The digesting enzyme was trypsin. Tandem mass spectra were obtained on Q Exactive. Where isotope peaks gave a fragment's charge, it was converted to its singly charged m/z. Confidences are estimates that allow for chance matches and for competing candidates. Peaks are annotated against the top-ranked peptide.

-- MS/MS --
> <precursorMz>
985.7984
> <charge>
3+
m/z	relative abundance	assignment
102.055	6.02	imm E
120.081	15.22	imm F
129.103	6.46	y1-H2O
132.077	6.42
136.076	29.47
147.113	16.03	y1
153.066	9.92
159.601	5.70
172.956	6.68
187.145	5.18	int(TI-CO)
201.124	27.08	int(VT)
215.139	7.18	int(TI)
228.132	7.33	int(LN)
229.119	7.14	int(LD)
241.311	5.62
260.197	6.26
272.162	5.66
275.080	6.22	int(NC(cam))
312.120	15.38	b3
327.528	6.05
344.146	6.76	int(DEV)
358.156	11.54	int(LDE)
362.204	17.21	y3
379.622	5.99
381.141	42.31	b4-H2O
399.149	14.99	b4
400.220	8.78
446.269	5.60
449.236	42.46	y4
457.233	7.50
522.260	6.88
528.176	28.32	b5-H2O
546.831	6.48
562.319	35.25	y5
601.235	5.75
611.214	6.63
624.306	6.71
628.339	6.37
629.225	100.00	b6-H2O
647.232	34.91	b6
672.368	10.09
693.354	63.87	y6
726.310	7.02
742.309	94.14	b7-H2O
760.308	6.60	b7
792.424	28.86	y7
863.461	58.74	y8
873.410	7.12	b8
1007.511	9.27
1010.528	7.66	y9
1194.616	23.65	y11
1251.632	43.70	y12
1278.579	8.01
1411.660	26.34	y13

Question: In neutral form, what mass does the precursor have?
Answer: 2954.373 Da, calculated as (m/z − 1.00728) × 3.

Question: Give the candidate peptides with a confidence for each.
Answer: (pyro)-QEASM(ox)TILDEVTLNC(cam)GPSFAVMLSSQK (confidence 0.99)

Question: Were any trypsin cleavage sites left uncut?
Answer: The peptide contains none.

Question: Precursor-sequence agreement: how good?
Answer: Theoretical m/z 985.7977; mass error +0.8 ppm.

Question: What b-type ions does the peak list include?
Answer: b3, b4, b6, b7 and b8.